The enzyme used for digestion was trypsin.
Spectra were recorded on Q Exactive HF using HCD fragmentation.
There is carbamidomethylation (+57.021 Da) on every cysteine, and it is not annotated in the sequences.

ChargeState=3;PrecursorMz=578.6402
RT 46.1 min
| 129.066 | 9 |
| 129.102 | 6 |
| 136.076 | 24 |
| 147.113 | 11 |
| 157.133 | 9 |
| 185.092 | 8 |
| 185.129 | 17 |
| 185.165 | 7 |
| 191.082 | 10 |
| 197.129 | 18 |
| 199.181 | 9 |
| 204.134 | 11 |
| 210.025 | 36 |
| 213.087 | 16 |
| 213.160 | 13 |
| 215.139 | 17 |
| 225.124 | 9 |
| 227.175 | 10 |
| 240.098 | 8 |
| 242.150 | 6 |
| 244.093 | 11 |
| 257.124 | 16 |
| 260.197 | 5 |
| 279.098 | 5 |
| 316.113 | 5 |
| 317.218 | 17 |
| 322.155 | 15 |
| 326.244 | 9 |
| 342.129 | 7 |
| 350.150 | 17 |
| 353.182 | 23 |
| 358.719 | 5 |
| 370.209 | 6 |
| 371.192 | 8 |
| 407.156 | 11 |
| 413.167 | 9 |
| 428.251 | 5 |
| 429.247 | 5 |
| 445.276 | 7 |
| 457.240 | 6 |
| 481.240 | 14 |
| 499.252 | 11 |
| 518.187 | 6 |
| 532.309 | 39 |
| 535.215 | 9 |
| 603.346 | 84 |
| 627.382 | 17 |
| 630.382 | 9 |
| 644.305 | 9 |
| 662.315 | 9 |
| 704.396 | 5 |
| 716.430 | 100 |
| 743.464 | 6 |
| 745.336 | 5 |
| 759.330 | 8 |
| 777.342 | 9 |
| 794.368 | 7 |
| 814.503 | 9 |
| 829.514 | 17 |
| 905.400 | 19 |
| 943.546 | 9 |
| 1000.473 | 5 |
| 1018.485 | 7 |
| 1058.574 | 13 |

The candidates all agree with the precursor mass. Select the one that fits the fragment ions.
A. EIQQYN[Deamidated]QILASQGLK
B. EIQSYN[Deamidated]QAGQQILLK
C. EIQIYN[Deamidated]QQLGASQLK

A fits best.

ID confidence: 98%
Annotated peaks: 129.102 -> y1-H2O, 136.076 -> Imm-Y, 147.113 -> y1, 157.133 -> internal-LA-CO, 185.129 -> internal-LA, 199.181 -> internal-IL-CO, 215.139 -> a2, 225.124 -> b2-H2O, 227.175 -> internal-IL, 242.150 -> internal-IQ, 244.093 -> internal-N[Deamidated]Q, 257.124 -> internal-QQ, 260.197 -> y2, 279.098 -> internal-YN[Deamidated], 317.218 -> y3, 353.182 -> b3-H2O, 358.719 -> y7^2, 370.209 -> internal-IQQ, 371.192 -> b3, 407.156 -> internal-QYN[Deamidated], 428.251 -> y4-NH3, 445.276 -> y4, 481.240 -> b4-H2O, 499.252 -> b4, 532.309 -> y5, 535.215 -> internal-QQYN[Deamidated], 603.346 -> y6, 644.305 -> b5-H2O, 662.315 -> b5, 716.430 -> y7, 759.330 -> b6-H2O, 777.342 -> b6, 829.514 -> y8, 905.400 -> b7, 1000.473 -> b8-H2O, 1018.485 -> b8